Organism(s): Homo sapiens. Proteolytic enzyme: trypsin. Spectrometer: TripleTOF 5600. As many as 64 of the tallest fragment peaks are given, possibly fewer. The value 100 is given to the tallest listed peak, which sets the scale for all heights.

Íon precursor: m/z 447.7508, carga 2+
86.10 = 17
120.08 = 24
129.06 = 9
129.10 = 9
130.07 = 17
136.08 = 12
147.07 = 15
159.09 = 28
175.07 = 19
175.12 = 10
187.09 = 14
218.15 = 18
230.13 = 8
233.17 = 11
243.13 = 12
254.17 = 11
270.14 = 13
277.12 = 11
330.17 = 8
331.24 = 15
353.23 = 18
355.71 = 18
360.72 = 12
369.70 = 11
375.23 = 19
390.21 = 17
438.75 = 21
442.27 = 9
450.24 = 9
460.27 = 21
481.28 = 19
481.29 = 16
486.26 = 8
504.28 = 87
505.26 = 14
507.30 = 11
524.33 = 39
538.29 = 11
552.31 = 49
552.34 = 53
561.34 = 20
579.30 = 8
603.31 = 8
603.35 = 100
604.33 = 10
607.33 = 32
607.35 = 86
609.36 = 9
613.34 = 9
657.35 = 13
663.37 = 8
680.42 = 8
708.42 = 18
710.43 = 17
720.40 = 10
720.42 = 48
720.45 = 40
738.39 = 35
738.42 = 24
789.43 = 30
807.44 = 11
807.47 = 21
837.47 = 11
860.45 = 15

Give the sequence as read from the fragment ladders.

With m/z 447.7508 and charge 2+, the precursor has a neutral mass of 893.487 Da.

y ions read from the C-terminal end; the starting point is water plus a proton (19.018):
y2 218.15: +199.13 = a gap consistent with A + K
y3 331.24: +113.09 = L/I
y4 460.27: +129.03 = E
y5 607.35: +147.08 = F
y6 720.42: +113.07 = L/I
Subtract the last y ion from the whole peptide (MH+): 174.07 = perhaps S + S

These singly charged ions give only part of the sequence: [gap 174.07]LFEL[gap 199.13]. I and L are not distinguished.

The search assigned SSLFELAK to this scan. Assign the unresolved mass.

Gap 174.07 -> SS (174.064)
Gap 199.13 -> AK (199.132)
Calculated mass 893.486 Da; observed 893.487 Da.

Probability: 0.99
Peak annotations: 218.15 y2, 331.24 y3, 460.27 y4, 607.35 y5, 720.42 y6, 360.72 y6²⁺, 807.47 y7, 175.07 b2, 129.10 y1-H2O, 442.27 y4-H2O, 438.75 p-H2O²⁺, 86.10 imm L/I, 120.08 imm F